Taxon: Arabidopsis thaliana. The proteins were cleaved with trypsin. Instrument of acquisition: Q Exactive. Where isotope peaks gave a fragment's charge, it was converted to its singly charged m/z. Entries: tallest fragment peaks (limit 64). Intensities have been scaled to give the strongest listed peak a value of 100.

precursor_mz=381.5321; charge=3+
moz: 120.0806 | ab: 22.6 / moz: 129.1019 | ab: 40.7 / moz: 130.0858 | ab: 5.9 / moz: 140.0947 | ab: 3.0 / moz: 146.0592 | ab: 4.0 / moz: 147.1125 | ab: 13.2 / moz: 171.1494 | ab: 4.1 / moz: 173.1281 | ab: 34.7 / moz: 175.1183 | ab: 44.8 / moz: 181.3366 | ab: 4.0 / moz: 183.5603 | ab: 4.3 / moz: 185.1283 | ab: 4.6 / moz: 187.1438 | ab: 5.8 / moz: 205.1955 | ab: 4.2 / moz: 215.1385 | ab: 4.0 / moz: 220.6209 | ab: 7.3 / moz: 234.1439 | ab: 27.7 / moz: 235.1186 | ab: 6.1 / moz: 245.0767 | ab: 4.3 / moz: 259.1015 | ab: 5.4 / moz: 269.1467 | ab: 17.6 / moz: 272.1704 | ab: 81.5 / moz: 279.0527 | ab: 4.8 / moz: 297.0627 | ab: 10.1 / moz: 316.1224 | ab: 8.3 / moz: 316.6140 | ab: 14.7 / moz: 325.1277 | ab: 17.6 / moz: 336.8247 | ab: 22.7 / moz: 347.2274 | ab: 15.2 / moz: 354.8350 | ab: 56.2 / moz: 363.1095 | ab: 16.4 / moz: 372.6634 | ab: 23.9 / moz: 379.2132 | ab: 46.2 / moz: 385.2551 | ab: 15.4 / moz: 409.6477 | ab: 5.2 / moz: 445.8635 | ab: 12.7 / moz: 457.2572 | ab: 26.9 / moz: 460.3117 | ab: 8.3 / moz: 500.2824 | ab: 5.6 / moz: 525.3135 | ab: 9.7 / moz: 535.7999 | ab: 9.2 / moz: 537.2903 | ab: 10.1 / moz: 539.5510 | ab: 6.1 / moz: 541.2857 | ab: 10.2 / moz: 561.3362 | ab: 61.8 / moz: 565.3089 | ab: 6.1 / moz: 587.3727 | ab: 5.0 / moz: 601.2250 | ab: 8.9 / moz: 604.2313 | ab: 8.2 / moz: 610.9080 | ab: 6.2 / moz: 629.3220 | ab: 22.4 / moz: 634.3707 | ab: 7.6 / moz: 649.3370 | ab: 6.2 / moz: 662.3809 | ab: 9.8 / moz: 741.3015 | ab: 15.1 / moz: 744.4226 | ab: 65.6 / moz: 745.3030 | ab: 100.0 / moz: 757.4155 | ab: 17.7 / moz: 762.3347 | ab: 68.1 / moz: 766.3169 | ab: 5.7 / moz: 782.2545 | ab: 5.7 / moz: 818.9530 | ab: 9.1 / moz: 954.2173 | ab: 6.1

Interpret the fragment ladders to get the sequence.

At charge 3+, a precursor m/z of 381.5321 gives a neutral mass of 1141.574 Da.

Reading from the C-terminal end, the y series starts at water plus a proton (19.018):
y1 175.1183: +156.1005 = R
y2 272.1704: +97.0521 = P
y3 385.2551: +113.0847 = L/I
y4 500.2824: +115.0273 = D
y5 629.3220: +129.0396 = E
y6 757.4155: +128.0935 = K
Step from the last y ion to MH+: 385.17 = residues not identified by this step

Reading, N- to C-terminus: [385.17 Da]KEDLPR (unresolved stretches are given as masses). L is written for L/I.

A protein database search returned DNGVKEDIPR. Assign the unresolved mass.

385.17: DNGV, 385.160 by calculation
Peptide mass: 1141.573 Da (calculated).

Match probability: 99%
Identified fragments: y1 (175.1183), y2 (272.1704), y3 (385.2551), y4 (500.2824), y5 (629.3220), y6 (757.4155), y6^2 (379.2132), y8^2 (457.2572), b7-NH3 (741.3015), a3 (259.1015)